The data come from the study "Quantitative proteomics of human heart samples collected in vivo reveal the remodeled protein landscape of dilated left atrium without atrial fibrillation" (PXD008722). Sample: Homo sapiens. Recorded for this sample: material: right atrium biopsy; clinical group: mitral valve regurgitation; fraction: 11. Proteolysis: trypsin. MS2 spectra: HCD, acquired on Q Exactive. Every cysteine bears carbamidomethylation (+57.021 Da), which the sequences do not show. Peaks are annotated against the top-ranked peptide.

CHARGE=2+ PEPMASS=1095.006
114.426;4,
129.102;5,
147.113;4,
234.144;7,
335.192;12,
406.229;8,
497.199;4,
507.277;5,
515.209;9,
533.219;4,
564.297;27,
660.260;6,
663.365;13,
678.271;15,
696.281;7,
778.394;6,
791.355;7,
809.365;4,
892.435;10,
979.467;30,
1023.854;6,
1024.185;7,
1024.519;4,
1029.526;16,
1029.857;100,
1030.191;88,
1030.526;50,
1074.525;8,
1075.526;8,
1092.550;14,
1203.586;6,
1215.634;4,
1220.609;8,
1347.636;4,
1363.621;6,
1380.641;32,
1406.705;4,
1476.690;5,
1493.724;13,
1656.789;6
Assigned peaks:
129.102: y1-H2O
147.113: y1
234.144: y2
335.192: y3
406.229: y4
507.277: y5
515.209: b6-H2O
533.219: b6
564.297: y6
663.365: y7
678.271: b7-H2O
696.281: b7
778.394: y8
791.355: b8-H2O
809.365: b8
892.435: y9
979.467: y10
1075.526: y11-NH3
1092.550: y11
1203.586: y12-NH3
1220.609: y12
1363.621: y13-NH3
1380.641: y13
1476.690: y14-NH3
1493.724: y14
1656.789: y15
Call: ATDSGTYICQLSNDVGTATSK
P(correct): 99%
PTMs: only the fixed ones
Matched intensity: 47%
Backbone bonds with an ion: 15 of 20
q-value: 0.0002
Protein: Titin (TTN, Q8WZ42)
Protein's organism: Homo sapiens
Observed mass: 2187.997 Da